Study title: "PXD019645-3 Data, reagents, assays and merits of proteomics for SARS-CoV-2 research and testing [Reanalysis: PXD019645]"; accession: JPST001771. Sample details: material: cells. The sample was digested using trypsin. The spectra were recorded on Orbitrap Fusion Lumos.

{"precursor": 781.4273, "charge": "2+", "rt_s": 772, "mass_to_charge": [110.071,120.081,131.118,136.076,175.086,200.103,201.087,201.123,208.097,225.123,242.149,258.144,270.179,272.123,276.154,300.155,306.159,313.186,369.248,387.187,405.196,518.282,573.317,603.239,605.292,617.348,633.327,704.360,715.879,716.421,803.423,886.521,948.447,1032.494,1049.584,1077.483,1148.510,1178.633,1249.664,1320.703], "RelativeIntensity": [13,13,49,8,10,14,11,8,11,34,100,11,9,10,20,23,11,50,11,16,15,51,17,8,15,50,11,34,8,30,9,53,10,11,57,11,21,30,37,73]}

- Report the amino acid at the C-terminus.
  Lysine, i.e. K.

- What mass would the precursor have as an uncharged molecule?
  1560.840 Da, found by subtracting 1.00728 from the m/z and multiplying the difference by 2.

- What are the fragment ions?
  * 242.149 = b2
* 1320.703 = y12
* 1049.584 = y9
* 886.521 = y8
* 518.282 = y4
* 313.186 = b3
* 617.348 = y5
* 1249.664 = y11
* 225.123 = b2-17
* 716.421 = y6
* 1178.633 = y10
* 276.154 = y2
* 387.187 = y3-18
* 405.196 = y3
* 200.103 = internal QA
* 369.248 = internal GLVV
* 201.087 = internal AE
* 258.144 = y2-18
* 272.123 = internal AAE
* 270.179 = internal GLV
* 136.076 = imm Y
* 715.879 = y13-18^2+

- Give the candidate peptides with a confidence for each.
  IQAAEYGLVVLEEK
Confidence: 99%

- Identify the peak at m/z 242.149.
  m/z 242.149 is b2: the first 2 residues (IQ), charge 1+.

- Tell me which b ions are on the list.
  b2 and b3.